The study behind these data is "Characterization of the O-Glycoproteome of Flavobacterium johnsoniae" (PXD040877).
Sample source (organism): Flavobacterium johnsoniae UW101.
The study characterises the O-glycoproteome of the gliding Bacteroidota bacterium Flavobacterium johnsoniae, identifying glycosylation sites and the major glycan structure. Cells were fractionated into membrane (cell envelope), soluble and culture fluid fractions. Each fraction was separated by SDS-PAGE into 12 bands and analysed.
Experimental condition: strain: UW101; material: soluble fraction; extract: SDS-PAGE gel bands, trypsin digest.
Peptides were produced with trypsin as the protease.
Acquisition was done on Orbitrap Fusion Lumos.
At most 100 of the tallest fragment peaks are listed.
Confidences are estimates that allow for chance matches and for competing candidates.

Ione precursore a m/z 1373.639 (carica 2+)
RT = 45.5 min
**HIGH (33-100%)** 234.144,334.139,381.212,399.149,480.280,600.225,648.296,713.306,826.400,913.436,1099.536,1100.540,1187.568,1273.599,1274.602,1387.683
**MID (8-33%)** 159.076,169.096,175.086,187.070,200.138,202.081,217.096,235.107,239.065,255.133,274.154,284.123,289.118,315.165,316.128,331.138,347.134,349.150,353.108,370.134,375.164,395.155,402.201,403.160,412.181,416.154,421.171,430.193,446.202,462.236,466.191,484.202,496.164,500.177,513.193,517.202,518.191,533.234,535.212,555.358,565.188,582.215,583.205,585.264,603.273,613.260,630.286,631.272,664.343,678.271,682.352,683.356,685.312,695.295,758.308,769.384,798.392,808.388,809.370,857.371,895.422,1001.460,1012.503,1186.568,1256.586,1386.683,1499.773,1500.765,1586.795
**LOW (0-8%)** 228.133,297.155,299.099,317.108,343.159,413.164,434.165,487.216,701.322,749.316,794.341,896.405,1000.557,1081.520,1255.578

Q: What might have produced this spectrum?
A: DAFSNLPADDNSLISSSVSGSW(ox)VFSK
Probability: 90%

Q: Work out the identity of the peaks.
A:
a2 159.08
internal PA 169.10
b2 187.07
internal NL-28 200.14
internal SN 202.08
internal FS-18 217.10
internal NL 228.13
y2 234.14
internal FS 235.11
internal PAD 284.12
internal SNL-18 297.16
internal DNS-18 299.10
internal SNL 315.17
b3-18 316.13
internal DNS 317.11
internal FSN-18 331.14
b3 334.14
internal GSW(ox) 347.13
internal FSN 349.15
y3 381.21
internal PADD 399.15
b4-18 403.16
b4 421.17
internal DNSL 430.19
internal SGSW(ox) 434.17
internal GSW(ox)V 446.20
internal FSNL 462.24
y4 480.28
internal PADDN 513.19
b5-18 517.20
b5-17 518.19
b5 535.21
internal PADDNS 600.23
b6-18 630.29
b6-17 631.27
b6 648.30
y5-18 664.34
y5 682.35
y6 769.38
y7-18 808.39
y7 826.40
y8-18 895.42
y8-17 896.41
y8 913.44
y19^2 1001.46
y9 1012.50
y10-18 1081.52
y10 1099.54
y10 13C 1100.54
y11 1186.57
y11 13C 1187.57
y12-18 1255.58
y12 1273.60
y12 13C 1274.60
y13 1386.68
y13 13C 1387.68
y14 1499.77
y14 13C 1500.77
y15 1586.80

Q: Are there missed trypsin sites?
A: None were missed.